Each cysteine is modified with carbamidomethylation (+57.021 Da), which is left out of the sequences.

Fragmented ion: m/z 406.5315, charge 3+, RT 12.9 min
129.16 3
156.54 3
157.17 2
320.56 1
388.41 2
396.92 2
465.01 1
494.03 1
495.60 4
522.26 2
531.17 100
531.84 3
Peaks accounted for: y9^2 495.60, y10^2 531.17, b2 157.17, y10-H2O^2 522.26
Putative IDs:
* GVASHGMICSAK (probable, 90%)
Chemical formula: C49H84N16O16S2
Theoretical neutral mass: 1216.5693 Da
Bonds covered: 2 of 11
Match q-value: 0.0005
Measured neutral mass: 1216.573 Da
Residues whose order the peaks leave open: G1-V2, S4-K12

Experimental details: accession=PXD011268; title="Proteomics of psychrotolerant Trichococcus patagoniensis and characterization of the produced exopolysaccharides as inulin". The sample under study is from Trichococcus patagoniensis. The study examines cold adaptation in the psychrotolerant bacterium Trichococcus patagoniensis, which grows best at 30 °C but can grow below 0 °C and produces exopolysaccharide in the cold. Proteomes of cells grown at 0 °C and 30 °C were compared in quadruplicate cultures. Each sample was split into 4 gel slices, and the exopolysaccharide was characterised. The sample: strain: DSM 18806T; material: cells; treatment: growth at 30 °C; extract: French press lysate, in-gel tryptic digest; fraction: gel slice c. Proteolytic enzyme: trypsin. The instrument in this experiment was LTQ Orbitrap; ions were fragmented by CID. Low-resolution MS/MS; allow 0.5 m/z on fragment masses.